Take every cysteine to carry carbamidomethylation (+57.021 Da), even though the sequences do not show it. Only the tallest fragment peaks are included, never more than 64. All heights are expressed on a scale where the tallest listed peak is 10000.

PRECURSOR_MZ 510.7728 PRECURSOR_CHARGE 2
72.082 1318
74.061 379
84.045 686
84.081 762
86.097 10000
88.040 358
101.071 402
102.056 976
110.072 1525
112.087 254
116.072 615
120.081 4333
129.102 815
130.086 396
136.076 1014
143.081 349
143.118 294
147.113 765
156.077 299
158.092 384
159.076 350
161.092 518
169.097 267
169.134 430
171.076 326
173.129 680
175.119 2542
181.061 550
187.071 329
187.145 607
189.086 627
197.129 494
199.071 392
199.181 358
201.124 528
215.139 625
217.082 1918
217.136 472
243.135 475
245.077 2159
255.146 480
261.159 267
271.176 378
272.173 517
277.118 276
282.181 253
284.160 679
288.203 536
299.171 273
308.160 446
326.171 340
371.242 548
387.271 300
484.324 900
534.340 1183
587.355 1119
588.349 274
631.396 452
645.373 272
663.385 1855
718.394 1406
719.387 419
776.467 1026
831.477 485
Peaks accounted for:
86.097 immonium L/I
120.081 immonium F
175.119 y1
245.077 b2
217.082 a2
663.385 y5
72.082 immonium V
534.340 y4
776.467 y6
102.056 immonium E
84.045 immonium E-H2O
215.139 int. EI-CO
288.203 y2
243.135 int. EI
158.092 y1-NH3
271.176 y2-NH3
88.040 a1
387.271 y3
277.118 int. EF
645.373 y5-H2O
112.087 immonium R-NH3
Leading candidate: DEIEFVLR (secure)
PTMs: none
Molecular formula: C46H73N11O15
Precursor error: +2.2 ppm
Matched intensity: 58%
Source protein: EGF-like domain-containing protein (C09F9.2, O62055)
Position in protein: 252-259
Measured neutral mass: 1019.531 Da

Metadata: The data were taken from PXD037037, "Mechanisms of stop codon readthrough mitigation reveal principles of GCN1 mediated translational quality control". The study covers Caenorhabditis elegans and Homo sapiens. Proteolysis was carried out with trypsin. Which instrument and fragmentation? Q Exactive HF and HCD.